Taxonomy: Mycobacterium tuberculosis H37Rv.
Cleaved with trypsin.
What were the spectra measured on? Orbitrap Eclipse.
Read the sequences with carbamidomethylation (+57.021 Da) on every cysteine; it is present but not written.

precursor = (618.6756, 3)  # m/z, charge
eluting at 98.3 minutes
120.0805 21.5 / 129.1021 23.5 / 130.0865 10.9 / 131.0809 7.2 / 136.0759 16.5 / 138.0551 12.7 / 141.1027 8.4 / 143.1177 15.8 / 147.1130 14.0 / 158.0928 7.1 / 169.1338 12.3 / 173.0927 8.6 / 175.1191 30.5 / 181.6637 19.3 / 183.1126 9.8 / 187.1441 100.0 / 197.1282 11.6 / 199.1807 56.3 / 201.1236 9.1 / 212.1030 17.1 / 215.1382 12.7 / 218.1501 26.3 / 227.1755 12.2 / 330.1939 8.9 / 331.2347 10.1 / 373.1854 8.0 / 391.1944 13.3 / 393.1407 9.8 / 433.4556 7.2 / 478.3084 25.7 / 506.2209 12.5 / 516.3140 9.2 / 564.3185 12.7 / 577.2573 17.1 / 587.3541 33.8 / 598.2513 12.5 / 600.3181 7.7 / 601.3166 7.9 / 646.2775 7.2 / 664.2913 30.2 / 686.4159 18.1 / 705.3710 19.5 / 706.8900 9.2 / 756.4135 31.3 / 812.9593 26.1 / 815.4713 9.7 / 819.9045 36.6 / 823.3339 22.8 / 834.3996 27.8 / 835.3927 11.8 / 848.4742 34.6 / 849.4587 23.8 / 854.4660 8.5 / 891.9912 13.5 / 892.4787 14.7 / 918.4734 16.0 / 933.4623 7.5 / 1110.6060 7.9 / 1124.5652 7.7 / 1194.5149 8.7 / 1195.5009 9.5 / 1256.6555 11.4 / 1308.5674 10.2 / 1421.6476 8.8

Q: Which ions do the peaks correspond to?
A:
175.1191	y1
516.3140	y4
587.3541	y5
686.4159	y6
815.4713	y7
1256.6555	y12
706.8900	y13++
756.4135	y14++
812.9593	y15++
848.4742	y16++
891.9912	y17++
158.0928	y1-NH3
212.1030	b3-H2O
131.0809	a2

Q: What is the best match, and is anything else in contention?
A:
* ASALVRPGSAEEVAEVLR, probability 99%

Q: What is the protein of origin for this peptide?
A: Possible oxidoreductase (Rv0161, O07406), residues 36 to 53.

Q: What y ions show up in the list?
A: y1, y4, y5, y6, y7, y12, y13, y14, y15, y16 and y17.

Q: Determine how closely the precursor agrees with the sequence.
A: We calculate m/z 618.6742, so the error is +2.3 ppm.